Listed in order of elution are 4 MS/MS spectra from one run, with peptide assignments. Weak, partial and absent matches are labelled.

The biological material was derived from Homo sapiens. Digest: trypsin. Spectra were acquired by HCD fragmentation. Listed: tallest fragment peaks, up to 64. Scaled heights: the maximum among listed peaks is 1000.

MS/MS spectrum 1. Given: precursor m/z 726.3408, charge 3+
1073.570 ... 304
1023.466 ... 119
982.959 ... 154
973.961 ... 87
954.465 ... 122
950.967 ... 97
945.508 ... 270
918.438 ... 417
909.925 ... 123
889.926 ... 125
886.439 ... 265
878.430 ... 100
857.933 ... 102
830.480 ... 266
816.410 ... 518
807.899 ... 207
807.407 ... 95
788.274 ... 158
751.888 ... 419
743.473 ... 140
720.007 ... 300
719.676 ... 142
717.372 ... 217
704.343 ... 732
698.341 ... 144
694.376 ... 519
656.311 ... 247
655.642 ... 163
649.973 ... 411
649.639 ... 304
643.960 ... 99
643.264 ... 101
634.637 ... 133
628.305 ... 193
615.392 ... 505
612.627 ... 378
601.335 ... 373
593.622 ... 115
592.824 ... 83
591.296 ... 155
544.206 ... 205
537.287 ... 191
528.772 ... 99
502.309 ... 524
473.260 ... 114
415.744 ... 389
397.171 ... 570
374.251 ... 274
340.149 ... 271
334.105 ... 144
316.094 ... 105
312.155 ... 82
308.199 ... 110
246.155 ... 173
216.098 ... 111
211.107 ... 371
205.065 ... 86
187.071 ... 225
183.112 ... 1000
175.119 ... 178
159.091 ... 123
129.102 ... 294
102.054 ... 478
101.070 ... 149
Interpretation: Q[Deamidated]VEGMEDWKQDSQLQKAR
Confidence: probable
Not ruled out: QVEGMEDWKQDSQLQKAR selected as M+1 (unlikely)
Either deamidation, or the instrument picked a heavier isotope.
Elemental formula: C91H145N27O33S | Calculated mass: 2176.0219 Da | Bond coverage: 12 of 17 | Precursor neutral mass: 2176.001 Da
Explained peaks for the first candidate: 397.171 (b4-H2O); 502.309 (y4); 694.376 (y11²⁺); 816.410 (y13²⁺); 615.392 (y5); 102.054 (a1); 751.888 (y12²⁺); 415.744 (y7²⁺); 601.335 (y10²⁺); 211.107 (b2-H2O); 1073.570 (y9); 374.251 (y3); 340.149 (b3-H2O); 945.508 (y8); 830.480 (y7); 187.071 (int. EG); 807.899 (y13-NH3²⁺); 537.287 (y9²⁺); 175.119 (y1); 246.155 (y2); 101.070 (Imm-Q); 159.091 (Imm-W); 473.260 (y8²⁺); 216.098 (int. SQ); 308.199 (y5²⁺); 528.772 (y9-NH3²⁺); 807.407 (y13-H2O²⁺); 592.824 (y10-NH3²⁺)

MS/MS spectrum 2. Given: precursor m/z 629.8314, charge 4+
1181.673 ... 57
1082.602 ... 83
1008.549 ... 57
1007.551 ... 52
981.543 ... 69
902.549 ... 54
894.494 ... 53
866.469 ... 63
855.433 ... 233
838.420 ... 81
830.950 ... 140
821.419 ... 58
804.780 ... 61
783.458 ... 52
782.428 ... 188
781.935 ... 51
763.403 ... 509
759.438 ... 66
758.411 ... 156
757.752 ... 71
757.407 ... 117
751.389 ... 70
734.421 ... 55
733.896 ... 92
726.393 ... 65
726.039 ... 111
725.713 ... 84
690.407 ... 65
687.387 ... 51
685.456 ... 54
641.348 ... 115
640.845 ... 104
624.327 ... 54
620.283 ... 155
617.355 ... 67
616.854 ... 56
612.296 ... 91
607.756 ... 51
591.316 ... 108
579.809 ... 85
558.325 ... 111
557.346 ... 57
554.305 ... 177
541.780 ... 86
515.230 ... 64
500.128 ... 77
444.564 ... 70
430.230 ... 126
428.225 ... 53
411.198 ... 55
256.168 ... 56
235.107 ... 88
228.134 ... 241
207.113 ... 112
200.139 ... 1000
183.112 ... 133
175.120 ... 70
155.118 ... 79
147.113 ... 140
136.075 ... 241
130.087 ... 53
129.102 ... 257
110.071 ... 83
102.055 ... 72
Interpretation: NILDRQDPPSVVVTSHQAPGEKK selected as M+1
Confidence: probable
Elemental formula: C108H179N33O36 | Calculated mass: 2514.3190 Da | Bond coverage: 12 of 22 | Precursor neutral mass: 2515.296 Da (M+1 peak)
Explained peaks: 200.139 (a2); 763.403 (y21³⁺); 129.102 (y1-H2O); 228.134 (b2); 855.433 (b7); 782.428 (y15²⁺); 554.305 (y16³⁺); 758.411 (y7 isotope); 830.950 (y16²⁺); 147.113 (y1); 757.407 (y7); 641.348 (y12²⁺ isotope); 558.325 (y5); 591.316 (y11²⁺); 640.845 (y12²⁺); 733.896 (y14²⁺); 541.780 (y10²⁺); 725.713 (y20³⁺); 110.071 (Imm-H); 838.420 (b7-NH3); 102.055 (Imm-E); 894.494 (y8); 130.087 (y1-NH3); 428.225 (b7²⁺)

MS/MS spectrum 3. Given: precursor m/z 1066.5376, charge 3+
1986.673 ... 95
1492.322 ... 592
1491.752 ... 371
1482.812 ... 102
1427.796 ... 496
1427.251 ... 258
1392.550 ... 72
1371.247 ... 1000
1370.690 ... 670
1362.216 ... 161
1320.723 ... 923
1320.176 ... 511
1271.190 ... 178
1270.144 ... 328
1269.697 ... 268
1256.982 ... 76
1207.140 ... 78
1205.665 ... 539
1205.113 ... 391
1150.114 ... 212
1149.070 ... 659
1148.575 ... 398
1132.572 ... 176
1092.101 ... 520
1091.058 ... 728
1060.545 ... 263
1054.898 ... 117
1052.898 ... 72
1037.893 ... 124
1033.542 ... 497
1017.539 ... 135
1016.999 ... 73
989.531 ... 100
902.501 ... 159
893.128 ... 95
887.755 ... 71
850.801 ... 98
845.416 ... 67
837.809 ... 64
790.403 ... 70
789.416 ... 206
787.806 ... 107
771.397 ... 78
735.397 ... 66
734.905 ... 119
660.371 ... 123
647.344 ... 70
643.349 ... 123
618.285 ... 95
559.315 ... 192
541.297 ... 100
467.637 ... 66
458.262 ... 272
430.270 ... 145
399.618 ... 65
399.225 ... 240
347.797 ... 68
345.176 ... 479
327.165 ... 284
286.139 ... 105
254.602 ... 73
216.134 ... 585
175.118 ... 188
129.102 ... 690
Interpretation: SKELTTEIDN[Deamidated]NIEQISSYKSEITELRR
Confidence: likely
Not ruled out: SKELTTEIDNNIEQ[Deamidated]ISSYKSEITELRR (unlikely)
The site of the modification is ambiguous.
Precursor neutral mass: 3196.591 Da
Explained peaks for the first candidate: 1091.058 (y18²⁺); 1370.690 (y23²⁺); 1149.070 (y19²⁺ isotope); 216.134 (b2); 1320.176 (y22²⁺); 1033.542 (y17²⁺); 345.176 (b3); 1148.575 (y19²⁺); 1205.113 (y20²⁺); 1491.752 (y25²⁺); 327.165 (b3-H2O); 458.262 (b4); 1060.545 (p-H2O³⁺); 1427.251 (y24²⁺); 559.315 (b5); 175.118 (y1); 1132.572 (b20-H2O²⁺); 902.501 (b8); 430.270 (a4); 734.905 (y12²⁺); 541.297 (b5-H2O); 771.397 (b7-H2O)

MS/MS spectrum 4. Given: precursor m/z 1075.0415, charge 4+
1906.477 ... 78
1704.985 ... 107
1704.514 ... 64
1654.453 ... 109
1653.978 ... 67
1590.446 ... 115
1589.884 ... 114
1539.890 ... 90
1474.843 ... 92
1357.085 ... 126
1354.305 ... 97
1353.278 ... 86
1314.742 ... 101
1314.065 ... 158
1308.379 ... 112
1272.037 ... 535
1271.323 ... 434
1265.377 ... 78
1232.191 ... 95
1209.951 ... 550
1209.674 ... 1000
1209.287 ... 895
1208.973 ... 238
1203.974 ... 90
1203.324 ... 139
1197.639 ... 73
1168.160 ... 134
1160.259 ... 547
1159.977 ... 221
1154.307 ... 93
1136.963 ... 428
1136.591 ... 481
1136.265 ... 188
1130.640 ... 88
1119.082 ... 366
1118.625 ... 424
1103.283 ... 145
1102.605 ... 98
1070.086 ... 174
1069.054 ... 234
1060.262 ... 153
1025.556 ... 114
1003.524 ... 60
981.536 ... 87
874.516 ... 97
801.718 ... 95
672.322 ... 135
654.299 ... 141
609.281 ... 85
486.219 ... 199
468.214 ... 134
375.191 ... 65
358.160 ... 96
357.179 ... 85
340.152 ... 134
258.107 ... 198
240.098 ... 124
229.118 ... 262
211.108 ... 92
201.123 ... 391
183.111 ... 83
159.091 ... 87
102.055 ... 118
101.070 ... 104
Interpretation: EVEQWFATQTEELNKQVVSSSEQLQSYQAEIIELRR selected as M+1
Confidence: unlikely
Not ruled out: EVEQWFATQTEELNKQVVSSSEQLQSYQ[Deamidated]AEIIELRR (unlikely); EVEQWFATQTEELNKQVVSSSEQLQ[Deamidated]SYQAEIIELRR (unlikely)
Precursor neutral mass: 4296.137 Da (M+1 peak)
Explained peaks for the first candidate: 1136.591 (y29³⁺ isotope); 201.123 (a2); 229.118 (b2); 1208.973 (y31³⁺); 1069.054 (y18²⁺); 486.219 (b4); 1136.265 (y29³⁺); 654.299 (b5-H2O); 340.152 (b3-H2O); 468.214 (b4-H2O); 102.055 (a1); 101.070 (Imm-Q); 358.160 (b3); 211.108 (b2-H2O); 159.091 (Imm-W)